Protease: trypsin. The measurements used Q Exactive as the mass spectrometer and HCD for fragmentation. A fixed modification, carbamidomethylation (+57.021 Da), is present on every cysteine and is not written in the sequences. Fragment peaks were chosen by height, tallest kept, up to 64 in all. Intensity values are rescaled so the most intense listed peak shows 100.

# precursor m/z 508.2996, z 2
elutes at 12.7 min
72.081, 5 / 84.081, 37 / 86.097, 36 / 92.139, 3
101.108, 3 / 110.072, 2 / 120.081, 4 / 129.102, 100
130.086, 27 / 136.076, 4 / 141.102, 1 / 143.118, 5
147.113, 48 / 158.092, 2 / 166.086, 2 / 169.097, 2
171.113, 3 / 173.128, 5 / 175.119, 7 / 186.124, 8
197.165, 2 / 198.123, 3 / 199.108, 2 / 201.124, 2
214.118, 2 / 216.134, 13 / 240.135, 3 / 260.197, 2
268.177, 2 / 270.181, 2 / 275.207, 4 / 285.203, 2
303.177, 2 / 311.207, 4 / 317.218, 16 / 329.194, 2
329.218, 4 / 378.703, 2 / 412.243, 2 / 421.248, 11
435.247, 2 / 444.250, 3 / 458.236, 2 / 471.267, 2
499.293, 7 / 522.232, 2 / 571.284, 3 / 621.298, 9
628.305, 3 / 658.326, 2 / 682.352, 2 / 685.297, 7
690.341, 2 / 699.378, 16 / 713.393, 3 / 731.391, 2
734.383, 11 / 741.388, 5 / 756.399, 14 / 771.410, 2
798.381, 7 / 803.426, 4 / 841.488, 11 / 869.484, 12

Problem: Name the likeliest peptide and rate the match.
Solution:
- KRGELDGIK: confident

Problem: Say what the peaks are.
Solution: imm K-NH3 84.081 | imm L/I 86.097 | a1+ 101.108 | y1-H2O+ 129.102 | y1-NH3+ 130.086 | y1+ 147.113 | y2+ 260.197 | b2-NH3+ 268.177 | b2+ 285.203 | y3+ 317.218 | b7++ 378.703 | b8++ 435.247 | y8++ 444.250 | b4+ 471.267 | p-H2O++ 499.293 | b6-NH3+ 682.352 | b6+ 699.378 | y7+ 731.391 | b7+ 756.399 | a8+ 841.488 | b8+ 869.484

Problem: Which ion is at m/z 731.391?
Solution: The peak at m/z 731.391 is the ion y7+, which here means the last 7 residues (GELDGIK), charge 1+.

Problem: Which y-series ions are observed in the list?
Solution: y1, y2, y3, y7 and y8.

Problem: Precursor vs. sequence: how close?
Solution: By calculation the m/z is 508.2984, which means an error of +2.4 ppm.